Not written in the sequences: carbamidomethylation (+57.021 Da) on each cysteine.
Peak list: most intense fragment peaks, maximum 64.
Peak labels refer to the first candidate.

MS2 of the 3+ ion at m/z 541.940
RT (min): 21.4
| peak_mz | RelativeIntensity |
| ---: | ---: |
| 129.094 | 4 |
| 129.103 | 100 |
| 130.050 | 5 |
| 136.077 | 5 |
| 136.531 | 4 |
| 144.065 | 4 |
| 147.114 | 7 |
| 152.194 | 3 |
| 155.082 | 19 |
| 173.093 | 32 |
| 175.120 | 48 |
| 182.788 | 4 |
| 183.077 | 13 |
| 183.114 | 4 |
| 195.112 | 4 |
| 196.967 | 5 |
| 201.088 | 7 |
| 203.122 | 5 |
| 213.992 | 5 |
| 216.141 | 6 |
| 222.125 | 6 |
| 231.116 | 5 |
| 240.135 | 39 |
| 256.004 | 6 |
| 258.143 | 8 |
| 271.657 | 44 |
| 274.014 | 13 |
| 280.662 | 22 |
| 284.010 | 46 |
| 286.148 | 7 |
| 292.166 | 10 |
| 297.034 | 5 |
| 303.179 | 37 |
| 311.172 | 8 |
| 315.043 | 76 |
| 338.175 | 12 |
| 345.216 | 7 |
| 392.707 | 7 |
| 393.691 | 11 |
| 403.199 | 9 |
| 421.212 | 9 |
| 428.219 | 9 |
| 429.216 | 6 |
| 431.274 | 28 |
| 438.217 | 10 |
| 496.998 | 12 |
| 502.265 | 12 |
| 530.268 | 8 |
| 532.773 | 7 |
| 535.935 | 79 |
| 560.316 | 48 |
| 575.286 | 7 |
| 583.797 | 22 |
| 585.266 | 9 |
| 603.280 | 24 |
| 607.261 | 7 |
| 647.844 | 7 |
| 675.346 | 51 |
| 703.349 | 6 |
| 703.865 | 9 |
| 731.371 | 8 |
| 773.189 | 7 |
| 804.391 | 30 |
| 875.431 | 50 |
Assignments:
175.120	y1
303.179	y2
431.274	y3
216.141	y3 2+
560.316	y4
280.662	y4 2+
675.346	y5
338.175	y5 2+
804.391	y6
875.431	y7
438.217	y7 2+
502.265	y8 2+
583.797	y9 2+
647.844	y10 2+
201.088	b2
271.657	y4-H2O 2+
393.691	y6-H2O 2+
429.216	y7-H2O 2+
575.286	y9-NH3 2+
183.077	b2-H2O
603.280	b5-H2O
731.371	b6-H2O
173.093	a2
535.935	precursor-H2O 3+
292.166	int(KY)
403.199	int(EKY-H2O)
421.212	int(EKY)
136.077	immonium Y
ID: EAEKYKAEDEKQR (99%)
Modifications: none
Chemical formula: C68H110N20O26
Matched intensity: 57%
Protein: Heat shock cognate 71 kDa protein (HSPA8, P11142)
Protein's organism: Homo sapiens
Residues whose order the peaks leave open: E1-A2

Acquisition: The sample was obtained from Homo sapiens. Spectra were acquired by HCD fragmentation.